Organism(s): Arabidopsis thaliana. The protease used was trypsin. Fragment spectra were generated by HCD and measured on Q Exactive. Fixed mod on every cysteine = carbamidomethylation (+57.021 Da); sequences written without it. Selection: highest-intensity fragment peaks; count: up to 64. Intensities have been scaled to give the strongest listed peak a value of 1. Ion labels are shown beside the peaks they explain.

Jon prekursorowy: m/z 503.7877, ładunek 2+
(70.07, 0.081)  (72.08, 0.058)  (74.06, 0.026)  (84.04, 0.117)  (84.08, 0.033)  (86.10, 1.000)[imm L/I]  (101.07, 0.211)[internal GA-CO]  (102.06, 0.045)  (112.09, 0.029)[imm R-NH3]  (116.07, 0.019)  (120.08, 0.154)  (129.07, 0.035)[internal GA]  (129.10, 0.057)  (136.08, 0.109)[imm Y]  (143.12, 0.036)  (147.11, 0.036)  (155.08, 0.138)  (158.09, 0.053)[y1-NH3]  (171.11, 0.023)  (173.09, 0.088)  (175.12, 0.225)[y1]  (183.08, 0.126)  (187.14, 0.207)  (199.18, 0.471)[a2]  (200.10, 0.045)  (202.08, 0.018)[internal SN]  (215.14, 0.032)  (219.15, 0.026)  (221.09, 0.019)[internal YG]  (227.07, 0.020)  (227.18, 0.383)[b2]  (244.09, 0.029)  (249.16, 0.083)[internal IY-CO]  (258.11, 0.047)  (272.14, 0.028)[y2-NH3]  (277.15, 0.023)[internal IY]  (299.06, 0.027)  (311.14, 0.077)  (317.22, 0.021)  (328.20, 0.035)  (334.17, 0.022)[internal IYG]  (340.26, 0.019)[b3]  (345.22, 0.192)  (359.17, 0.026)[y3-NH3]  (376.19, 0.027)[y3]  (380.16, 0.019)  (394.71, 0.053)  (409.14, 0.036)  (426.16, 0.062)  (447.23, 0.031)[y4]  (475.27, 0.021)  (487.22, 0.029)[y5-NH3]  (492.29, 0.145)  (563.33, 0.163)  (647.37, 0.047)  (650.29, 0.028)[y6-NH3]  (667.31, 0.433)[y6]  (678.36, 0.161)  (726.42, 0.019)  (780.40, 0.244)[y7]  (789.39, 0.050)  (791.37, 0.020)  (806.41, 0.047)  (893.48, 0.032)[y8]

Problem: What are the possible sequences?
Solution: LLIYGASNR
Conf.: 0.99

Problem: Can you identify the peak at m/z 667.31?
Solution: The annotation at m/z 667.31 is y6, which stands for the last 6 residues (YGASNR), charge 1+.

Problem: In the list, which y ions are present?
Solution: y1, y3, y4, y6, y7 and y8.